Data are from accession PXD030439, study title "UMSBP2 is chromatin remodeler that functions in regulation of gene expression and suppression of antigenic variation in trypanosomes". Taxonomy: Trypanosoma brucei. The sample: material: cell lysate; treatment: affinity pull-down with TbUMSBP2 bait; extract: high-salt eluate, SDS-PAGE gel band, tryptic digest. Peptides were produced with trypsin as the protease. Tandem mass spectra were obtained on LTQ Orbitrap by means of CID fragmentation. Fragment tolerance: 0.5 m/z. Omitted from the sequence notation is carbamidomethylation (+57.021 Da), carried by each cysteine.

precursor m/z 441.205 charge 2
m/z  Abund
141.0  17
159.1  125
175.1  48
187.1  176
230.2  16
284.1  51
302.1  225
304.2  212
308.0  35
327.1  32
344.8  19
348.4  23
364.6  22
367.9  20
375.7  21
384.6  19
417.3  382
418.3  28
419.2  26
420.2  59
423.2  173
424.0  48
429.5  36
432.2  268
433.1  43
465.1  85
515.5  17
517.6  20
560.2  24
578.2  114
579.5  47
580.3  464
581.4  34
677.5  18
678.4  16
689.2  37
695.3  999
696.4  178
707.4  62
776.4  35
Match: DADYLER (0.99)
Modifications: none; Calculated mass: 880.3927 Da; Explained intensity: 82%; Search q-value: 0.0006; Protein match: Probable eukaryotic initiation factor 4A (Tb10.61.2130, Q388E8); Residues: 424-430; Taxon: Trypanosoma brucei; Observed mass: 880.395 Da; Order not fixed by the main ion series: D1-A2
Annotated peaks: 159.1 = a2; 175.1 = y1; 187.1 = b2; 284.1 = b3-H2O; 302.1 = b3; 304.2 = y2; 348.4 = y5(2+); 417.3 = y3; 418.3 = y3+i; 432.2 = precursor-H2O(2+); 465.1 = b4; 560.2 = b5-H2O; 578.2 = b5; 580.3 = y4; 581.4 = y4+i; 695.3 = y5; 696.4 = y5+i; 707.4 = b6